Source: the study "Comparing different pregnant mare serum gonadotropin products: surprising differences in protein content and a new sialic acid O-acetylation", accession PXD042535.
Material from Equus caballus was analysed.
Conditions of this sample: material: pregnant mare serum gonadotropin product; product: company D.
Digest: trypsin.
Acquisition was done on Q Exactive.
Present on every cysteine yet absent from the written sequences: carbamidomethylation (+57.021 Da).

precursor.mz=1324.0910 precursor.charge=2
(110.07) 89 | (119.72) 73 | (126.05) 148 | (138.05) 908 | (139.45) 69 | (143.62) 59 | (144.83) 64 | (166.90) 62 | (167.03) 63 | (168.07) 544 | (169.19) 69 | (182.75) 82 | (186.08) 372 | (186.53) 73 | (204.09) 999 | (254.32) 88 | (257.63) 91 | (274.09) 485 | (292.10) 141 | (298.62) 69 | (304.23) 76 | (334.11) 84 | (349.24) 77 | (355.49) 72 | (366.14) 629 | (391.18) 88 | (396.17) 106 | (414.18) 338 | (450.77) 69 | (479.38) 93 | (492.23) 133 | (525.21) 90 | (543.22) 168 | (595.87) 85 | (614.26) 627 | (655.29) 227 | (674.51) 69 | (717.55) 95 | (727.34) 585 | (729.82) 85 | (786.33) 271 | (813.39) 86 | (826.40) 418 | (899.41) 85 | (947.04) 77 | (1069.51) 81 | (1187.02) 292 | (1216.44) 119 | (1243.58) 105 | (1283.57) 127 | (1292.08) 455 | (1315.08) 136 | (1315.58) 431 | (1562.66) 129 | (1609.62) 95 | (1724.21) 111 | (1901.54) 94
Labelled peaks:
Imm-H 110.07
y3 391.18
b3-H2O 396.17
b3 414.18
y4 492.23
b4-H2O 525.21
b4 543.22
b5 614.26
y5 655.29
b6 727.34
y6 786.33
b7 826.40
y7 899.41
y10 1243.58
precursor-CH4SO^2 1292.08
precursor-H2O^2 1315.08
precursor-NH3^2 1315.58
y13 1562.66
Putative IDs: {"EFHEAIVCVGM[Oxidation]DKSEIMYTDEK": "98%"}
Molecular formula: C113H175N27O40S3; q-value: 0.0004; Species: Equus caballus; Measured neutral mass: 2646.167 Da; Order not fixed by the main ion series: E1-H3, C8-V9, G10-D12, K13-E15, D20-K22